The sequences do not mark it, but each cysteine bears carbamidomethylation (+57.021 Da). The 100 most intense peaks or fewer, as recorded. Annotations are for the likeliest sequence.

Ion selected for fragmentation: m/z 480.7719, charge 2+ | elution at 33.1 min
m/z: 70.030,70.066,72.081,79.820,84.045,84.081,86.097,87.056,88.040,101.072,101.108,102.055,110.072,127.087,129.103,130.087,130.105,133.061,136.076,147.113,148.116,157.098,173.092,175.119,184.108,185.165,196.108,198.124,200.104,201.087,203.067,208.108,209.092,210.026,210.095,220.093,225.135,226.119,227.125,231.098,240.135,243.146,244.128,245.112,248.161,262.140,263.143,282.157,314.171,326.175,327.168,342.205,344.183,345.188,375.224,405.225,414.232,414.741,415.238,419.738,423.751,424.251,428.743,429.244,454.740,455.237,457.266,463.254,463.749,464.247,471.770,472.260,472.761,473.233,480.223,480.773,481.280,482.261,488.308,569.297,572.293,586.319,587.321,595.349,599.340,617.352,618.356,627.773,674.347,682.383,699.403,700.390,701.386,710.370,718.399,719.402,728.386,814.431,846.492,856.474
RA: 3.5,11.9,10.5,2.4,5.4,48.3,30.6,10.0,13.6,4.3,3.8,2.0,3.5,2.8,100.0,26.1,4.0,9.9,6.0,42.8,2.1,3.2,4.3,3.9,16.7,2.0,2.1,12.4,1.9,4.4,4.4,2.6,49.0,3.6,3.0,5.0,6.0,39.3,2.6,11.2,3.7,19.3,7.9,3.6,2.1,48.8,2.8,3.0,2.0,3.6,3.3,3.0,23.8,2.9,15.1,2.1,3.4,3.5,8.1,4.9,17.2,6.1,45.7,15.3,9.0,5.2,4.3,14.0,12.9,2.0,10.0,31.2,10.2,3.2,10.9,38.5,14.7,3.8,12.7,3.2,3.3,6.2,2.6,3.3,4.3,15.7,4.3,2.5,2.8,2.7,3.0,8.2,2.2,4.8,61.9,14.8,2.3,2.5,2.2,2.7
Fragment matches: 84.045 imm. E-H2O; 84.081 imm. K-NH3; 86.097 imm. L/I; 87.056 a(1)+; 101.108 imm. K; 102.055 imm. E; 129.103 y(1)-H2O+; 130.087 y(1)-NH3+; 130.105 y(1)-H2O+ isotope; 147.113 y(1)+; 148.116 y(1)+ isotope; 225.135 b(2)-H2O+; 226.119 b(2)-NH3+; 227.125 b(2)-NH3+ isotope; 231.098 internal TE; 243.146 b(2)+; 244.128 y(2)-H2O+; 245.112 y(2)-NH3+; 262.140 y(2)+; 263.143 y(2)+ isotope; 327.168 b(3)-NH3+; 342.205 internal LIS[+27.9949]; 344.183 internal TEL; 345.188 internal TEL isotope; 375.224 y(3)+; 414.741 y(7)-H2O++; 415.238 y(7)-NH3++; 423.751 y(7)++; 424.251 y(7)++ isotope; 457.266 internal TELI; 471.770 prec-H2O++; 472.260 prec-NH3++; 472.761 prec-NH3++ isotope; 473.233 b(4)+; 480.773 prec++; 488.308 y(4)+; 569.297 b(5)-NH3+; 586.319 b(5)+; 587.321 b(5)+ isotope; 599.340 y(5)-H2O+; 617.352 y(5)+; 618.356 y(5)+ isotope; 682.383 b(6)-NH3+; 699.403 b(6)+; 700.390 y(6)-H2O+; 718.399 y(6)+; 719.402 y(6)+ isotope; 814.431 b(7)+; 846.492 y(7)+
Leading candidate: NKTELIS[+27.9949]K
How sure: probable
PTMs: formylation on S7; Calculated mass: 959.5288 Da; Precursor error: +0.5 ppm; Cleavages seen: 7 of 7; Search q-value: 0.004; Protein match: DNA-binding protein HU (PBR_1551, D8DTW6); Species: Segatella baroniae

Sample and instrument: Species: Segatella baroniae B14. Experimental condition: strain: B14; material: cells; medium: M2-B. Protein digestion was performed with trypsin. Instrument: Q Exactive HF, HCD.